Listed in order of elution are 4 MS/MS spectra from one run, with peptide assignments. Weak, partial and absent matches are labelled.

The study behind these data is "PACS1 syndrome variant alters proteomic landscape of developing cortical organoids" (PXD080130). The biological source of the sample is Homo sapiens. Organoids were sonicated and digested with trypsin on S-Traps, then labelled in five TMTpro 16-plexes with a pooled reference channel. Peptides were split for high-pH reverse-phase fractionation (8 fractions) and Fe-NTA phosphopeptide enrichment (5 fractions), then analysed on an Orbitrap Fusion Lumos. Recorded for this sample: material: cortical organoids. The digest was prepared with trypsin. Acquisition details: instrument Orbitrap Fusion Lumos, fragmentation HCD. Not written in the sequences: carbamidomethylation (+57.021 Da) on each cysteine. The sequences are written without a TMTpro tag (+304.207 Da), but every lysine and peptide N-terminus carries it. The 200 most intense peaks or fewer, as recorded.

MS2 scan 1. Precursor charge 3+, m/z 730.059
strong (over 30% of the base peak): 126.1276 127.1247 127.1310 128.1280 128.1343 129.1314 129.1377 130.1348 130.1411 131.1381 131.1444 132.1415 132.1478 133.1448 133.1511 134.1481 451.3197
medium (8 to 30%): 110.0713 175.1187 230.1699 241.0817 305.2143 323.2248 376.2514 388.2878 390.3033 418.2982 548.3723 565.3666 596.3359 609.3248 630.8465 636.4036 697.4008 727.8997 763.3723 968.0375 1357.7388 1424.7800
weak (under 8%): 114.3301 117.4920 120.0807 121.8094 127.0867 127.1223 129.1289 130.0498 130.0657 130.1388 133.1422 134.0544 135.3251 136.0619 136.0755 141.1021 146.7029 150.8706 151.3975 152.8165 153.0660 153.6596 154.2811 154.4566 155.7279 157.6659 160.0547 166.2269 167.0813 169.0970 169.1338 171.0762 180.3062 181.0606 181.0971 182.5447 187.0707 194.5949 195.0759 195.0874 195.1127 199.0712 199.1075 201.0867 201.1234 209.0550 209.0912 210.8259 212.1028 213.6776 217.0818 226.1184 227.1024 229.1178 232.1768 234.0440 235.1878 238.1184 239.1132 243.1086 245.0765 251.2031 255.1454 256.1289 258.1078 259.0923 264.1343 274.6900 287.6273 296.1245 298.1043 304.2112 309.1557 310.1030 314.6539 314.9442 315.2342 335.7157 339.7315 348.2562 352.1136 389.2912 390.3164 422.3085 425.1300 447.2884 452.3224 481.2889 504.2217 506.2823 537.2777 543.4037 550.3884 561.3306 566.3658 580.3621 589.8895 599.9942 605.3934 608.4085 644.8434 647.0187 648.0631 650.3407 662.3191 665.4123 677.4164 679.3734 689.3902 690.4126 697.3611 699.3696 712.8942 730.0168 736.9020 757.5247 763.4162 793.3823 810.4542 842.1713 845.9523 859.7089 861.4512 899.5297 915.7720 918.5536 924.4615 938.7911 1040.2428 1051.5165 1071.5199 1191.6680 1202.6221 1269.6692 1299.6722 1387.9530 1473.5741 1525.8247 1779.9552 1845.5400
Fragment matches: 175.1187 = y1 +R, 304.2112 = y2++ +K, 339.7315 = y3++ +A, 1191.6680 = y8, 596.3359 = y8++, 418.2982 = b1 +L, 565.3666 = b2 +F, 636.4036 = b3 +A, 630.8465 = y9-H3PO4++, 1357.7388 = y10-H3PO4, 679.3734 = y10-H3PO4++, 727.8997 = y11-H3PO4++, 1525.8247 = y12-H3PO4, 763.4162 = y12-H3PO4++, 899.5297 = b6-H3PO4, 390.3033 = a1, 608.4085 = a3, 697.4008 = precursor-H3PO4+++, 258.1078 = GEA internal, 690.4126 = GEAK internal, 120.0807 = immonium F, 305.2143 = tag ion, 126.1276 = reporter ion, 127.1223 = reporter ion, 127.1247 = reporter ion, 127.1310 = reporter ion, 128.1280 = reporter ion, 128.1343 = reporter ion, 129.1289 = reporter ion, 129.1314 = reporter ion, 129.1377 = reporter ion, 130.1348 = reporter ion, 130.1388 = reporter ion, 130.1411 = reporter ion, 131.1381 = reporter ion, 131.1444 = reporter ion, 132.1415 = reporter ion, 132.1478 = reporter ion, 133.1422 = reporter ion, 133.1448 = reporter ion, 133.1511 = reporter ion, 134.1481 = reporter ion, 566.3658 = b2 isotope
Interpretation: LFAPPS[Phospho]PETGEAKR
Match probability: 0.99
Matched intensity: 64% | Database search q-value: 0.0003 | Neutral mass: 2187.155 Da

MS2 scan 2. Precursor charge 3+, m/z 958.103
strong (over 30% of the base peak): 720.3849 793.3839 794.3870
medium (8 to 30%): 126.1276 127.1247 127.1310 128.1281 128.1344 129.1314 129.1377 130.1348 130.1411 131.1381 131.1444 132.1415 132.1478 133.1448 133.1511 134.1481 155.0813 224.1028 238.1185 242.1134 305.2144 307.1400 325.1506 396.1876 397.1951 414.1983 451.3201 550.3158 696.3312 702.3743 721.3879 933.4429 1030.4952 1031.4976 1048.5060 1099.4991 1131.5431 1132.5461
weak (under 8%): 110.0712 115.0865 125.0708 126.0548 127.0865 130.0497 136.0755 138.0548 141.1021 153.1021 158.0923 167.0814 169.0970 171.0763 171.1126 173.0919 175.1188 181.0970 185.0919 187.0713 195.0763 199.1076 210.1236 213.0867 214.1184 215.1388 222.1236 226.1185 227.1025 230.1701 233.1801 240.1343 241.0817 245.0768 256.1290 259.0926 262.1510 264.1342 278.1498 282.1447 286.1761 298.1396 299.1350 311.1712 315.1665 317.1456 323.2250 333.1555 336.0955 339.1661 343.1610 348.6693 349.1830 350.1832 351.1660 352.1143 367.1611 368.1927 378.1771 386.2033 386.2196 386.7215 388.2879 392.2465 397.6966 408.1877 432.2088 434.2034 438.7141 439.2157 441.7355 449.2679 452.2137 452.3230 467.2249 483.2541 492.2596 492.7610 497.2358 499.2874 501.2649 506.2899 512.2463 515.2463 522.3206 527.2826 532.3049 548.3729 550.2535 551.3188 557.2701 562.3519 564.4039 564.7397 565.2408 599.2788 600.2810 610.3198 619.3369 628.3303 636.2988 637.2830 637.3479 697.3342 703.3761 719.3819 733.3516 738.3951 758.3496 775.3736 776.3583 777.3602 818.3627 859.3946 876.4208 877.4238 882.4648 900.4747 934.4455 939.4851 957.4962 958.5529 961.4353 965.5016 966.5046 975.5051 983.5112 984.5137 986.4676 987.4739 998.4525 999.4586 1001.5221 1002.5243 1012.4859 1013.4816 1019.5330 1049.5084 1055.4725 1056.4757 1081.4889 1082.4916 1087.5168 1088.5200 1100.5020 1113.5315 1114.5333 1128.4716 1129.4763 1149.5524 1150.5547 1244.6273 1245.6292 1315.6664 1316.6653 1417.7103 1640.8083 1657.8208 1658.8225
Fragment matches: 175.1188 = y1 +R, 262.1510 = y2 +S, 349.1830 = y3 +S, 512.2463 = y4 +Y, 599.2788 = y5 +S, 696.3312 = y6 +P, 348.6693 = y6++, 793.3839 = y7 +P, 1128.4716 = y10 +PGT[Phospho], 392.2465 = b1 +S, 449.2679 = b2 +G, 550.3158 = b3 +T, 637.3479 = b4 +S, 818.3627 = b5 +T[Phospho], 158.0923 = y1-NH3, 775.3736 = y7-H2O, 776.3583 = y7-NH3, 876.4208 = y8-H3PO4, 438.7141 = y8-H3PO4++, 933.4429 = y9-H3PO4, 467.2249 = y9-H3PO4++, 1030.4952 = y10-H3PO4, 1131.5431 = y11-H3PO4, 1244.6273 = y12-H3PO4, 1315.6664 = y13-H3PO4, 1657.8208 = y17-H3PO4, 532.3049 = b3-H2O, 619.3369 = b4-H2O, 720.3849 = b5-H3PO4, 998.4525 = b7-H2O, 1019.5330 = b8-H3PO4, 1099.4991 = b8-H2O, 522.3206 = a3, 127.0865 = PG-CO internal, 155.0813 = PG internal, 167.0814 = PS-H2O internal, 171.1126 = PT-CO internal, 173.0919 = TA internal, 181.0970 = PT-H2O internal, 185.0919 = PS internal, 199.1076 = PT internal, 215.1388 = IT internal, 224.1028 = PGS-H2O internal, 238.1185 = TPG-H2O internal, 242.1134 = PGS internal, 256.1290 = TPG internal, 264.1342 = PPS-H2O internal, 282.1447 = PPS internal, 286.1761 = TAI internal, 317.1456 = GSTA internal, 336.0955 = PGT[Phospho] internal, 343.1610 = TPGS internal, 414.1983 = PGSTA internal, 527.2826 = PGSTAI internal, 136.0755 = immonium Y, 305.2144 = tag ion, 126.1276 = reporter ion, 127.1247 = reporter ion, 127.1310 = reporter ion, 128.1281 = reporter ion, 128.1344 = reporter ion, 129.1314 = reporter ion, 129.1377 = reporter ion, 130.1348 = reporter ion, 130.1411 = reporter ion, 131.1381 = reporter ion, 131.1444 = reporter ion, 132.1415 = reporter ion, 132.1478 = reporter ion, 133.1448 = reporter ion, 133.1511 = reporter ion, 134.1481 = reporter ion, 350.1832 = y3 isotope, 439.2157 = y8-H3PO4++ isotope, 551.3188 = b3 isotope, 600.2810 = y5 isotope, 697.3342 = y6 isotope, 721.3879 = b5-H3PO4 isotope, 777.3602 = y7-NH3 isotope, 794.3870 = y7 isotope, 877.4238 = y8-H3PO4 isotope, 934.4455 = y9-H3PO4 isotope, 999.4586 = b7-H2O isotope, 1031.4976 = y10-H3PO4 isotope, 1100.5020 = b8-H2O isotope, 1129.4763 = y10 isotope, 1132.5461 = y11-H3PO4 isotope, 1245.6292 = y12-H3PO4 isotope, 1316.6653 = y13-H3PO4 isotope
Interpretation: SGTST[Phospho]PTTPGSTAITPGT[Phospho]PPSYSSR
Match probability: 0.55
Alternative assignments: SGTSTPT[Phospho]TPGSTAITPGT[Phospho]PPSYSSR - 0.25; SGTSTPTT[Phospho]PGSTAITPGT[Phospho]PPSYSSR - 0.20
Neutral mass: 2871.287 Da

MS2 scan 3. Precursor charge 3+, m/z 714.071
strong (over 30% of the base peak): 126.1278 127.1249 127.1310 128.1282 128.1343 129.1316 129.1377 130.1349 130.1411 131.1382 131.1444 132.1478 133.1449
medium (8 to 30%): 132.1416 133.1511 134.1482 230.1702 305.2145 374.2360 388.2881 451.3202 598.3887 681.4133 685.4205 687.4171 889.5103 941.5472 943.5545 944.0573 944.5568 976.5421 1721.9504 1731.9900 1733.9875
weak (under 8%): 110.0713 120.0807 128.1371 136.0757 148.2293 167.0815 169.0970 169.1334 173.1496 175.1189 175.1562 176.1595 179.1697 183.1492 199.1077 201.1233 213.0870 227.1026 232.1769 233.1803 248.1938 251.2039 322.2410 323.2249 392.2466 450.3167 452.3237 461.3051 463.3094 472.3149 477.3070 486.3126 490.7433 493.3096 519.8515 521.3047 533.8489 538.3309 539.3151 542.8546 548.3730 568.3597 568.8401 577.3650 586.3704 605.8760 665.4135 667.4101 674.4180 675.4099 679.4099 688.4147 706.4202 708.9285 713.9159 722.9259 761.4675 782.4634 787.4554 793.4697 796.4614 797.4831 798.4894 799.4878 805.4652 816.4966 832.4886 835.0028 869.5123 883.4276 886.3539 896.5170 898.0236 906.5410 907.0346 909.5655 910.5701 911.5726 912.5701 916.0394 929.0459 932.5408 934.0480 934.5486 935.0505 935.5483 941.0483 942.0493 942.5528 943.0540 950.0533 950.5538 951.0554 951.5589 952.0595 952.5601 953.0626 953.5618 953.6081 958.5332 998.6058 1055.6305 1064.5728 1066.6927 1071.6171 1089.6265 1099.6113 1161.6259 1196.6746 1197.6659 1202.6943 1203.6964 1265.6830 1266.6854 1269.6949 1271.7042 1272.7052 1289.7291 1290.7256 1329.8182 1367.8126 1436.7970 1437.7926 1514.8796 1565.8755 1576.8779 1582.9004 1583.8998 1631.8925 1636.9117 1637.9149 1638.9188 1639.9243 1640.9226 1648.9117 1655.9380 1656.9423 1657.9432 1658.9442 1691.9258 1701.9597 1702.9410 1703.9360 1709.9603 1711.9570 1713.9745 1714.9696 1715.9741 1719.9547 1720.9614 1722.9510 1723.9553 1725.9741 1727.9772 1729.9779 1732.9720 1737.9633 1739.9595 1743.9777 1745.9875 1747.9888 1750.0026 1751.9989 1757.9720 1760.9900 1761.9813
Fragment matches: 451.3202 = y1 +K, 598.3887 = y2 +F, 685.4205 = y3 +S, 832.4886 = y4 +F, 889.5103 = y5 +G, 976.5421 = y6 +S, 1089.6265 = y7 +L, 761.4675 = y8++ +K, 835.0028 = y9++ +F, 667.4101 = y3-H2O, 958.5332 = y6-H2O, 1071.6171 = y7-H2O, 521.3047 = b2-H3PO4, 953.6081 = b3-H3PO4, 477.3070 = b3-H3PO4++, 1066.6927 = b4-H3PO4, 533.8489 = b4-H3PO4++, 577.3650 = b5-H3PO4++, 605.8760 = b6-H3PO4++, 679.4099 = b7-H3PO4++, 722.9259 = b8-H3PO4++, 796.4614 = b9-H3PO4++, 681.4133 = precursor-H3PO4+++, 120.0807 = immonium F, 305.2145 = tag ion, 126.1278 = reporter ion, 127.1249 = reporter ion, 127.1310 = reporter ion, 128.1282 = reporter ion, 128.1343 = reporter ion, 128.1371 = reporter ion, 129.1316 = reporter ion, 129.1377 = reporter ion, 130.1349 = reporter ion, 130.1411 = reporter ion, 131.1382 = reporter ion, 131.1444 = reporter ion, 132.1416 = reporter ion, 132.1478 = reporter ion, 133.1449 = reporter ion, 133.1511 = reporter ion, 134.1482 = reporter ion, 452.3237 = y1 isotope
Interpretation: S[Phospho]FKLSGFSFK
Match probability: 0.99
Matched intensity: 70% | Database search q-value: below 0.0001 | Neutral mass: 2139.191 Da

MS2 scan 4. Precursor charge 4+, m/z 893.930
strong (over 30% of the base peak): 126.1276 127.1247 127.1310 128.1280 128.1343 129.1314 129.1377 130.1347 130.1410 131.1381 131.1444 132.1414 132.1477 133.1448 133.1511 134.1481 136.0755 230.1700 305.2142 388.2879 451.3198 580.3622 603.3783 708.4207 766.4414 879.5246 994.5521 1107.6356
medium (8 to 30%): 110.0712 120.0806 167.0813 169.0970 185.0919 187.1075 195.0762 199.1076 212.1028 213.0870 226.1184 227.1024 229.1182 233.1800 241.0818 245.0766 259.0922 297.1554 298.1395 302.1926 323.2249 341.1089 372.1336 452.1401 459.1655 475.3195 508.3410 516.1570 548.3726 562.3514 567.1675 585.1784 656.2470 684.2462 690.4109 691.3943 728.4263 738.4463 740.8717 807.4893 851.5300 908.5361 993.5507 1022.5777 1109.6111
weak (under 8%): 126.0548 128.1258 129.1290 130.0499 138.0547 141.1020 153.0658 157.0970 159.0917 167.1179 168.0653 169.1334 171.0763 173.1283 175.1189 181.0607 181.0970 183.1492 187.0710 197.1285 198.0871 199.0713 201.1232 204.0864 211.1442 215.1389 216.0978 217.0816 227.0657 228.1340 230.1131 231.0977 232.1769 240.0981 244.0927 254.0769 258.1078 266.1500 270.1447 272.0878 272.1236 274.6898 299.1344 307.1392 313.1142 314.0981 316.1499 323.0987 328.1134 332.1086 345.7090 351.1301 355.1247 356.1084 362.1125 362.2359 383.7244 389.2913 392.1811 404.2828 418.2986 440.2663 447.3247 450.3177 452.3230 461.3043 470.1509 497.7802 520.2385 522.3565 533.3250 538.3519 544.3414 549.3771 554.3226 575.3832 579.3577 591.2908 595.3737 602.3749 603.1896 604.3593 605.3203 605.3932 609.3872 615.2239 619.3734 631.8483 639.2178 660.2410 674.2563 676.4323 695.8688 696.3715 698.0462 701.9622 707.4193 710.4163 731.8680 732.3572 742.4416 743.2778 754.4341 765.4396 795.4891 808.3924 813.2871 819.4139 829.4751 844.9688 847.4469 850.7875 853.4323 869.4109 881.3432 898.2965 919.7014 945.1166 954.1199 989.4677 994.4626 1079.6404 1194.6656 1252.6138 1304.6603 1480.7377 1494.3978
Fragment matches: 451.3198 = y1 +K, 580.3622 = y2 +E, 708.4207 = y3 +Q, 807.4893 = y4 +V, 908.5361 = y5 +T, 1022.5777 = y6 +N, 1109.6111 = y7 +S, 1480.7377 = y10 +PNC, 740.8717 = y10++, 362.2359 = b1 +G, 475.3195 = b2 +I, 603.3783 = b3 +Q, 766.4414 = b4 +Y, 879.5246 = b5 +I, 994.5521 = b6 +D, 1107.6356 = b7 +L, 1194.6656 = b8 +S, 562.3514 = y2-H2O, 690.4109 = y3-H2O, 691.3943 = y3-NH3, 345.7090 = y3-H2O++, 1252.6138 = y8-NH3, 731.8680 = y10-H2O++, 732.3572 = y10-NH3++, 447.3247 = a2, 575.3832 = a3, 738.4463 = a4, 851.5300 = a5, 1079.6404 = a7, 173.1283 = LS-CO internal, 198.0871 = NT-H2O internal, 199.0713 = SE-H2O internal, 201.1232 = LS internal, 212.1028 = PN internal, 216.0978 = NT internal, 217.0816 = SE internal, 227.0657 = ED-H2O internal, 228.1340 = VQ internal, 229.1182 = ID internal, 230.1131 = QE-CO internal, 240.0981 = QE-H2O internal, 245.0766 = ED internal, 258.1078 = QE internal, 298.1395 = DLS-H2O internal, 314.0981 = DSE-H2O internal, 316.1499 = DLS internal, 332.1086 = DSE internal, 362.1125 = NCS internal, 372.1336 = PNC internal, 392.1811 = YID internal, 459.1655 = PNCS internal, 520.2385 = QYID internal, 674.2563 = PNCSNT internal, 136.0755 = immonium Y, 305.2142 = tag ion, 126.1276 = reporter ion, 127.1247 = reporter ion, 127.1310 = reporter ion, 128.1258 = reporter ion, 128.1280 = reporter ion, 128.1343 = reporter ion, 129.1290 = reporter ion, 129.1314 = reporter ion, 129.1377 = reporter ion, 130.1347 = reporter ion, 130.1410 = reporter ion, 131.1381 = reporter ion, 131.1444 = reporter ion, 132.1414 = reporter ion, 132.1477 = reporter ion, 133.1448 = reporter ion, 133.1511 = reporter ion, 134.1481 = reporter ion, 452.3230 = y1 isotope
Interpretation: GIQYIDLSSDSEDVVS[Phospho]PNCSNTVQEK
Match probability: 0.45
Alternative assignments: GIQYIDLSS[Phospho]DSEDVVSPNCSNTVQEK - 0.20; GIQYIDLSSDS[Phospho]EDVVSPNCSNTVQEK - 0.20; GIQYIDLS[Phospho]SDSEDVVSPNCSNTVQEK - 0.10
Neutral mass: 3571.691 Da